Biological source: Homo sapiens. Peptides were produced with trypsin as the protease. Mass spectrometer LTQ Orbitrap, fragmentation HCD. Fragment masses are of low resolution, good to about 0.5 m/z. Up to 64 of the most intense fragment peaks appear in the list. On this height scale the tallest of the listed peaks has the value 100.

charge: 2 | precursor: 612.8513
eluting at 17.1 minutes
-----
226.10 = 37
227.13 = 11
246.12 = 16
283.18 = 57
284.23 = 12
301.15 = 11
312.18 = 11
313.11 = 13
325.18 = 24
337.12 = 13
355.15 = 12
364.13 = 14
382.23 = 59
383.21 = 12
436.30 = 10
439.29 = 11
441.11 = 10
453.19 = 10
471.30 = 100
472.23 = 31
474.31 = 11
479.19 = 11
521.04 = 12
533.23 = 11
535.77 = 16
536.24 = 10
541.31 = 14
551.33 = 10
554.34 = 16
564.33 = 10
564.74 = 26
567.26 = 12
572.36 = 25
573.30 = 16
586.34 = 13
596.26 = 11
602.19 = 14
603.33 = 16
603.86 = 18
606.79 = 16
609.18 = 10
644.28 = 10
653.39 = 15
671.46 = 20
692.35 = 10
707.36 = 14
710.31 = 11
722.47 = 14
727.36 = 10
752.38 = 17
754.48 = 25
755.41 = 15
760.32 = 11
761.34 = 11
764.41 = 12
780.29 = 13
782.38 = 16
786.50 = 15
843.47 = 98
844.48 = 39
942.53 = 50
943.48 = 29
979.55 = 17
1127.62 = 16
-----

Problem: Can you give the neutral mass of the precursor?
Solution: 1223.688 Da, where the mass equals 2 times (m/z − 1.00728).

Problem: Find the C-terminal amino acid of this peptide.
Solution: Lysine, i.e. K.

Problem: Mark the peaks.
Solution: 246.12: y2+, 471.30: y4+, 572.36: y5+, 671.46: y6+, 786.50: y7+, 843.47: y8+, 942.53: y9+, 1127.62: y11+, 564.33: y11++, 283.18: b3+, 382.23: b4+, 439.29: b5+, 554.34: b6+, 653.39: b7+, 754.48: b8+, 979.55: b10+, 536.24: b6-H2O+ or y10++, 603.86: p-H2O++, 383.21: b4+ 13C, 472.23: y4+ 13C, 755.41: b8+ 13C, 844.48: y8+ 13C, 943.48: y9+ 13C

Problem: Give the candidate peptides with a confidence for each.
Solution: PGKVGDVTPQVK
Posterior probability: 0.99